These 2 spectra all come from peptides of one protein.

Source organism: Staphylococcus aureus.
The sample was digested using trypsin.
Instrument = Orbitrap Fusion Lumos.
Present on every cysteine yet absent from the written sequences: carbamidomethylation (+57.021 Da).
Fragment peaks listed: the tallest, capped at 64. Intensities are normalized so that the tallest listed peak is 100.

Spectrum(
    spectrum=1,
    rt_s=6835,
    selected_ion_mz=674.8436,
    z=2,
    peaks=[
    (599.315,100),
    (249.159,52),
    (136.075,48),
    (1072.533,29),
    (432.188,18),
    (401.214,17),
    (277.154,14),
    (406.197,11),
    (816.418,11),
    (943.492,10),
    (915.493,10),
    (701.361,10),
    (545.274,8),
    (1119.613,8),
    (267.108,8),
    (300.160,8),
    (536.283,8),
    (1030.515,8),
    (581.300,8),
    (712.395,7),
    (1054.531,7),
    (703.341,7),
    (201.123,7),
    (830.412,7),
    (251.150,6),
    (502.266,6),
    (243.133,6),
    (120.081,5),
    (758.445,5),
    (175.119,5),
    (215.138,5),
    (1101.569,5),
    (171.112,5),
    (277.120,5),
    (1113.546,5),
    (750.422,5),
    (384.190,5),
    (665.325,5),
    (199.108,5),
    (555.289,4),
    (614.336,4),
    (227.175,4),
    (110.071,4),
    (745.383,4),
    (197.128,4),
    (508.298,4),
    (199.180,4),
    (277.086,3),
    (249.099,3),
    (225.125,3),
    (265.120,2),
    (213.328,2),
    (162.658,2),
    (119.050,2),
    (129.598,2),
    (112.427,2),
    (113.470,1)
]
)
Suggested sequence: YIEIEGVLHEF
Probability: 99%
Fragment assignments: immonium H at 110.071; immonium F at 120.081; immonium Y at 136.075; int(IE-CO) at 215.138; int(IE-H2O) at 225.125; int(IE) at 243.133; int(HE-H2O) at 249.099; a2 at 249.159; int(LH) at 251.150; int(HE) at 267.108; y2-H2O at 277.120; b2 at 277.154; b3 at 406.197; y3 at 432.188; y4 at 545.274; y6 at 701.361; y7 at 830.412; y8 at 943.492; y9-H2O at 1054.531; y9 at 1072.533

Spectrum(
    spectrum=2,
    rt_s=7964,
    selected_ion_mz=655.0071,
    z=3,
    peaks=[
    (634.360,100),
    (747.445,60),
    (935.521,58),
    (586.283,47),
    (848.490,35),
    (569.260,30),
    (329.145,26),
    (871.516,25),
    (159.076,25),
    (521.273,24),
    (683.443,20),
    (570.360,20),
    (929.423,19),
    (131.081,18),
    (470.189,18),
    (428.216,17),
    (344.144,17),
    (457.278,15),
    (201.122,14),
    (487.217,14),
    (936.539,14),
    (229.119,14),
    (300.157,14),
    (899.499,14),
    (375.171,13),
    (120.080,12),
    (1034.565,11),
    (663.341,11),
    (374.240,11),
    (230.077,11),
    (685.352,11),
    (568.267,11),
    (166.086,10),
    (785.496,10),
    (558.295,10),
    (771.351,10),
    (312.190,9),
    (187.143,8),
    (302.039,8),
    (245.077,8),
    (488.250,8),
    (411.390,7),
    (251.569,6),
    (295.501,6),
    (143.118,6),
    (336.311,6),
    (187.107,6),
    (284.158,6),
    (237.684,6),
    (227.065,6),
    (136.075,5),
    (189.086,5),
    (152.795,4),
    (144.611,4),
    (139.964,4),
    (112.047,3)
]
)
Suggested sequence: SAVDNVVEDVSTIIM[+15.9949]NIK
Probability: 99%
Fragment assignments: a2 at 131.081; b2 at 159.076; int(VS) at 187.107; int(ST) at 189.086; int(VE-CO) at 201.122; int(ED-H2O) at 227.065; int(VE) at 229.119; int(DN) at 230.077; int(ED) at 245.077; int(VDN) at 329.145; int(VED) at 344.144; y3 at 374.240; int(IM[+15.9949]N) at 375.171; int(VDNV) at 428.216; y4-CH4SO at 457.278; b5-NH3 at 470.189; b5 at 487.217; int(IIM[+15.9949]N) at 488.250; y4 at 521.273; b6-H2O at 568.267; b6-NH3 at 569.260; y5-CH4SO at 570.360; b6 at 586.283; y5 at 634.360; y6-CH4SO at 683.443; b7 at 685.352; y6 at 747.445; y7 at 848.490; b9 at 929.423; y8 at 935.521

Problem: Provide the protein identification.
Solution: DNA-directed RNA polymerase subunit alpha (rpoA, P66705).

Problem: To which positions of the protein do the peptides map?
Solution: YIEIEGVLHEF (55-65), SAVDNVVEDVSTIIMNIK (66-83).

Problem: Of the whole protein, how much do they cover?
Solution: Coverage 9% (29/314 residues).